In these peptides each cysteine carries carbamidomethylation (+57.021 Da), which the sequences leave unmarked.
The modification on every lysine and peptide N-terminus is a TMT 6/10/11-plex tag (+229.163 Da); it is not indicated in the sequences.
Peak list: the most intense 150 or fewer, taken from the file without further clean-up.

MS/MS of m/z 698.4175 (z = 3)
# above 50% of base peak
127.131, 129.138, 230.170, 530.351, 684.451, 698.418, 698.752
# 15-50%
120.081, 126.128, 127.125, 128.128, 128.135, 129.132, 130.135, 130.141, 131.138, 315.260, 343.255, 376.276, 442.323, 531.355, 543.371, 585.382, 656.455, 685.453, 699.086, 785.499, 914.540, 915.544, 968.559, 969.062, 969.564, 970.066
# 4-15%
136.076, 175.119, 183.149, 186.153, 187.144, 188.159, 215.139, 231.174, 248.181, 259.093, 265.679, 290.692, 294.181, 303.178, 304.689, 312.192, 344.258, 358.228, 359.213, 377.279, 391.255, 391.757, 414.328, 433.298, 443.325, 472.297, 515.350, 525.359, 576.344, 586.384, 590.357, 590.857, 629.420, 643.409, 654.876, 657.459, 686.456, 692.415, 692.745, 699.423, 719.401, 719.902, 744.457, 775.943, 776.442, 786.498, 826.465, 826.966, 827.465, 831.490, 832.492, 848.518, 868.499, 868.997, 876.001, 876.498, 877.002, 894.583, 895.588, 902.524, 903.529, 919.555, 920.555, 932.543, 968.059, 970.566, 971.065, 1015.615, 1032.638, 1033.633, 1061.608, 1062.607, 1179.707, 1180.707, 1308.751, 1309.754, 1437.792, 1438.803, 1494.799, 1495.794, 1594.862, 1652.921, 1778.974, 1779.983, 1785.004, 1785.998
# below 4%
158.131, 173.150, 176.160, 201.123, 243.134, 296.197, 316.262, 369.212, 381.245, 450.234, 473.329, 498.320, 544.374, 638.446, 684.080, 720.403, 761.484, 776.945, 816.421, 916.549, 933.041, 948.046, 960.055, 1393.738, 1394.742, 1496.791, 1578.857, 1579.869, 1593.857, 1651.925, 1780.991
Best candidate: LVTLEEFLASTQRK
Match confidence: 0.99
PTMs: only the fixed ones
Formula: C89[13C]8H163N21[15N]2O27
Theoretical neutral mass: 2092.2298 Da
Mass error: +0.4 ppm
Share of listed intensity explained: 69%
Bond coverage: 11 of 13
From protein: Nucleobindin-1 (NUCB1, Q02818)
Protein positions: 311-324
Species: Homo sapiens
Neutral mass: 2092.231 Da
Fragment ions: y1 at 376.28; y4 at 761.48; y4^2 at 381.25; y5 at 848.52; y6 at 919.56; y7 at 1032.64; y8 at 1179.71; y8^2 at 590.36; y9 at 1308.75; y9^2 at 654.88; y10 at 1437.79; y10^2 at 719.40; y11^2 at 775.94; y12 at 1651.93; y12^2 at 826.47; y13^2 at 876.00; b1 at 343.26; b2 at 442.32; b3 at 543.37; b4 at 656.46; b5 at 785.50; b6 at 914.54; b7 at 1061.61; y2-17 at 515.35; y3-17 at 643.41; y4-17 at 744.46; y5-17 at 831.49; y6-17 at 902.52; y7-17 at 1015.62; b3-18 at 525.36; b4-18 at 638.45; a1 at 315.26; a2 at 414.33; precursor-18^3 at 692.42; precursor^3 at 698.42; TL-28 internal at 187.14; VT internal at 201.12; TL internal at 215.14; LE internal at 243.13; EE internal at 259.09; Imm-F at 120.08; whole tag at 230.17; tag reporter at 126.13; tag reporter at 127.13; tag reporter at 127.13; tag reporter at 128.13; tag reporter at 128.14; tag reporter at 129.13; tag reporter at 129.14; tag reporter at 130.14; tag reporter at 130.14; tag reporter at 131.14; whole tag 13C at 231.17; a1 13C at 316.26; b1 13C at 344.26; y1 13C at 377.28; b2 13C at 443.33; b3 13C at 544.37; y8^2 13C at 590.86; b4 13C at 657.46; precursor-18^3 13C at 692.75; precursor^3 13C at 698.75; precursor^3 13C2 at 699.09; precursor^3 13C3 at 699.42; y10^2 13C at 719.90; y10^2 13C2 at 720.40; y11^2 13C at 776.44; y11^2 13C2 at 776.95; b5 13C at 786.50; y12^2 13C at 826.97; y12^2 13C2 at 827.47; y5-17 13C at 832.49; y13^2 13C at 876.50; y13^2 13C2 at 877.00; y6-17 13C at 903.53; b6 13C at 915.54; b6 13C2 at 916.55; y6 13C at 920.56; y7 13C at 1033.63; b7 13C at 1062.61; y8 13C at 1180.71; y9 13C at 1309.75; y10 13C at 1438.80; y12 13C at 1652.92

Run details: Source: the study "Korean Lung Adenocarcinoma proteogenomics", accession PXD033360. The sample analysed here came from Homo sapiens. Recorded for this sample: material: lung tissue; clinical group: never-smoker lung adenocarcinoma without EGFR or ALK alteration; extract: tryptic peptides, high-pH reversed-phase fraction, global proteome; fraction: 1. Peptides were generated by digestion with trypsin. Precursors were fragmented using HCD; instrument: Q Exactive.